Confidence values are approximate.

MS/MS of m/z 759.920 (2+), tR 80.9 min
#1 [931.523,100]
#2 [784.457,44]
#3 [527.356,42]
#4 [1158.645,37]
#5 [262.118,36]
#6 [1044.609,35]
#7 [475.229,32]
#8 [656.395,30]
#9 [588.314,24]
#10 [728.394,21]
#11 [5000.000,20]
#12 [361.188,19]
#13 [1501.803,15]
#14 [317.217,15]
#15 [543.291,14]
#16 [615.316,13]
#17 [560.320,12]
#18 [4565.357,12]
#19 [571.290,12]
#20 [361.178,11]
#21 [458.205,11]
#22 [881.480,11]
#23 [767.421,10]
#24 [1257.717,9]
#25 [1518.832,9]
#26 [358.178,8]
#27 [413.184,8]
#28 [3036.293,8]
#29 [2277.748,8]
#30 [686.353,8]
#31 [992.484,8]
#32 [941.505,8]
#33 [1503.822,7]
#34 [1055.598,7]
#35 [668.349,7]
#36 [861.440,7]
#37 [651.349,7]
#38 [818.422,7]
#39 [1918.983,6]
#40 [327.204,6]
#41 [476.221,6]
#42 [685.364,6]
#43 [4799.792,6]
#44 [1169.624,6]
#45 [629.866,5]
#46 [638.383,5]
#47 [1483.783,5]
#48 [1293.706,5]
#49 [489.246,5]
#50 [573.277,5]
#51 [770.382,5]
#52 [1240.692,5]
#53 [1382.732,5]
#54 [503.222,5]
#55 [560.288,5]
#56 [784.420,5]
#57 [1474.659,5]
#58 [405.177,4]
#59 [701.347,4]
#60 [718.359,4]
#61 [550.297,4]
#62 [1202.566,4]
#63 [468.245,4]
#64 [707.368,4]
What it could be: {"FNVNIFQEPLLGK": "99%"}
Mods: none
Monoisotopic mass: 1517.8242 Da
Intensity explained: 63%
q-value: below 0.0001
Fragment matches: 262.118 (b2) | 317.217 (y3) | 327.204 (internal-VNI) | 361.188 (b3) | 405.177 (internal-FQE) | 458.205 (b4-NH3) | 468.245 (internal-QEPL) | 475.229 (b4) | 527.356 (y5) | 560.320 (a5) | 571.290 (b5-NH3) | 588.314 (b5) | 638.383 (y6-H2O) | 656.395 (y6) | 718.359 (b6-NH3) | 767.421 (y7-NH3) | 784.457 (y7) | 931.523 (y8) | 992.484 (b8) | 1044.609 (y9) | 1158.645 (y10) | 1240.692 (y11-NH3) | 1257.717 (y11) | 1518.832 (prec)

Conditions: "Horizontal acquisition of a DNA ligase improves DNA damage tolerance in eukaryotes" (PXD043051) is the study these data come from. The sample is from Adineta vaga. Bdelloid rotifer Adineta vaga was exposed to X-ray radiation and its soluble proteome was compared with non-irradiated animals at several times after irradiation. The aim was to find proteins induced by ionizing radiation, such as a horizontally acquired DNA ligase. Sample conditions: material: whole animal soluble protein extract. Protease for the digest: trypsin. Mass spectrometer used: timsTOF Pro.